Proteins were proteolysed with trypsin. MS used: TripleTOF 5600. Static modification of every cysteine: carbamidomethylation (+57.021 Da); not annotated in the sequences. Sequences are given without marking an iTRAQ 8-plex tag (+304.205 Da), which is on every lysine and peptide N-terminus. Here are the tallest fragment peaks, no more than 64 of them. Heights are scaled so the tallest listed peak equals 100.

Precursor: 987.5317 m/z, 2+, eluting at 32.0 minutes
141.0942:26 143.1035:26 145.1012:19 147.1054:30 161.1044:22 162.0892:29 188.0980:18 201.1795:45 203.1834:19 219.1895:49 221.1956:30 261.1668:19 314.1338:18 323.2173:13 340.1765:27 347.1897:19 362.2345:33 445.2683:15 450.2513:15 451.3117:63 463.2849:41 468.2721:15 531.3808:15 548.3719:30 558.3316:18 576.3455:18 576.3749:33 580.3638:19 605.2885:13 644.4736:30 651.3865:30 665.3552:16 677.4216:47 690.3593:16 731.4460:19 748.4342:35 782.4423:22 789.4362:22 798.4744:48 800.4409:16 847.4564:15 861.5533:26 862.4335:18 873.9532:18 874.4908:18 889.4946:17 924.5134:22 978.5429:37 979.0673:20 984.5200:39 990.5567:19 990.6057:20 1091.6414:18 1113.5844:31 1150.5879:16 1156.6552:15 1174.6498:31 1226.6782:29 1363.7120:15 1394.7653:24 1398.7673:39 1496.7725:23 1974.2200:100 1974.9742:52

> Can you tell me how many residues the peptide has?
The peptide is 13 residues long.

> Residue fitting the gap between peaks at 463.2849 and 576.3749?
Here the gap is 113.0900, a match for leucine or isoleucine (L/I) with its residue mass of 113.0841.

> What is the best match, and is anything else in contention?
GTITALETTMAEK (0.99)

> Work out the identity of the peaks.
451.3117 y1 | 677.4216 b4 | 463.2849 b2 | 1398.7673 y10 | 984.5200 y6 | 978.5429 precursor-H2O(2+) | 362.2345 b1 | 576.3749 b3 | 1174.6498 b9-H2O | 1113.5844 y7 | 548.3719 a3 | 651.3865 y3 | 1226.6782 y8 | 861.5533 b6 | 1394.7653 b11 | 782.4423 y4 | 979.0673 precursor-NH3(2+) | 580.3638 y2 | 1091.6414 b8 | 445.2683 b2-H2O

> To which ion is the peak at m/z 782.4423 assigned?
m/z 782.4423 is assigned as y4, that is, the last 4 residues (MAEK), charge 1+.

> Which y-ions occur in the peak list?
y1, y2, y3, y4, y6, y7, y8 and y10.

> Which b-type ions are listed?
b1, b2, b3, b4, b6, b8 and b11.

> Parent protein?
NAB domain-containing protein (Ahy_A03g012801, A0A445DUA0), residues 875 to 887 (other genes whose proteins hold it: 1).